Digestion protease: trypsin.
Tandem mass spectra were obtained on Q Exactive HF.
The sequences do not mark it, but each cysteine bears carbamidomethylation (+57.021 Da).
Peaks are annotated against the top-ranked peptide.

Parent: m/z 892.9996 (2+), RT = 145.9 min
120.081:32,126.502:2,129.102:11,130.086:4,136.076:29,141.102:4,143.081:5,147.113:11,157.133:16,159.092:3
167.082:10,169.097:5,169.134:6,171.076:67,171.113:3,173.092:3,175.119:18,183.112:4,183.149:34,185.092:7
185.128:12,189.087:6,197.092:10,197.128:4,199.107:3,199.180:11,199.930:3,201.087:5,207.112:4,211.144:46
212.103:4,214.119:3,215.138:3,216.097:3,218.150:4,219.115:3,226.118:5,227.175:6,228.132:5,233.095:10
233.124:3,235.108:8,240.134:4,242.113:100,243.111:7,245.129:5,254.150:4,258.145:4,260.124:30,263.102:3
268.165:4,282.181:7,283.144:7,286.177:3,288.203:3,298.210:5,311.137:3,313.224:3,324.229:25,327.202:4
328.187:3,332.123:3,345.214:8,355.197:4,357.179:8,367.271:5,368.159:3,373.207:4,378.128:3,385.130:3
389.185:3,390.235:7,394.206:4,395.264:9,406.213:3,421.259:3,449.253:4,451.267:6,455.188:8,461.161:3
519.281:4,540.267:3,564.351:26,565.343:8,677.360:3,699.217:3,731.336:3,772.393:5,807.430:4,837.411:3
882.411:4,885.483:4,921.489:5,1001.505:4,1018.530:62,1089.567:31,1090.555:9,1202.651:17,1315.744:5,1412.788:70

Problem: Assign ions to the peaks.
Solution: 175.119 y1 | 288.203 y2 | 451.267 y3 | 564.351 y4 | 807.430 y6 | 1018.530 y8 | 1089.567 y9 | 1202.651 y10 | 1315.744 y11 | 1412.788 y12 | 189.087 b2 | 260.124 b3 | 373.207 b4 | 1001.505 y8-17 | 171.076 b2-18 | 242.113 b3-18 | 355.197 b4-18 | 345.214 a4 | 141.102 int(AP-28) | 157.133 int(AI-28) | 169.097 int(AP) | 173.092 int(TA) | 183.149 int(IP-28) | 185.128 int(AI) | 199.180 int(LL-28) | 211.144 int(IP) | 212.103 int(PN) | 227.175 int(LL) | 268.165 int(TAI-18) | 282.181 int(AIP) | 286.177 int(TAI) | 298.210 int(LLA) | 324.229 int(IPL) | 357.179 int(QDI) | 395.264 int(AIPL) | 455.188 int(PNQD) | 731.336 int(PNQDIY) | 136.076 imm. Y

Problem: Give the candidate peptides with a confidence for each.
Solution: STAIPLLAPNQDIYLR
Conf.: firm

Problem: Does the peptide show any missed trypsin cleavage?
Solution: Missed cleavages: none.